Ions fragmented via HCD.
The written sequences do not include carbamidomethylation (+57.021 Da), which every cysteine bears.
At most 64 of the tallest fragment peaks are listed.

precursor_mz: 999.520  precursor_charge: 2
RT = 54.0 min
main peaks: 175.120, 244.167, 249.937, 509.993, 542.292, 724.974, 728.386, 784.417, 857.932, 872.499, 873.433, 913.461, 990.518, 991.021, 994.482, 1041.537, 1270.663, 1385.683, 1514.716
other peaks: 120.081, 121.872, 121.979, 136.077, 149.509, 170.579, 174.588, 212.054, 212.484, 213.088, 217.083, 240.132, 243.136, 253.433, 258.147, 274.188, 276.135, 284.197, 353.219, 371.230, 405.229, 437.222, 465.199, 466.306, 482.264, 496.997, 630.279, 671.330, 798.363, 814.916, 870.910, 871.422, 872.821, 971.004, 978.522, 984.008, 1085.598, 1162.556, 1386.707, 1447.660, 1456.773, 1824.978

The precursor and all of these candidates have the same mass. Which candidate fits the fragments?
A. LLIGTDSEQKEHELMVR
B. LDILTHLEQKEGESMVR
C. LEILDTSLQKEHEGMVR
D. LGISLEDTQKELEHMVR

D, sequence LGISLEDTQKELEHMVR.

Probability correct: 90%
Annotated peaks: 175.120 (y1+); 274.188 (y2+); 405.229 (y3+); 542.292 (y4+); 671.330 (y5+); 784.417 (y6+); 913.461 (y7+); 1270.663 (y10+); 1385.683 (y11+); 1514.716 (y12+); 857.932 (y14++); 284.197 (b3+); 371.230 (b4+); 728.386 (b7+); 1085.598 (b10+); 1456.773 (b13+); 353.219 (b4-H2O+); 466.306 (b5-H2O+); 990.518 (parent-H2O++); 991.021 (parent-NH3++); 217.083 (internal DT); 243.136 (internal LE); 258.147 (internal KE)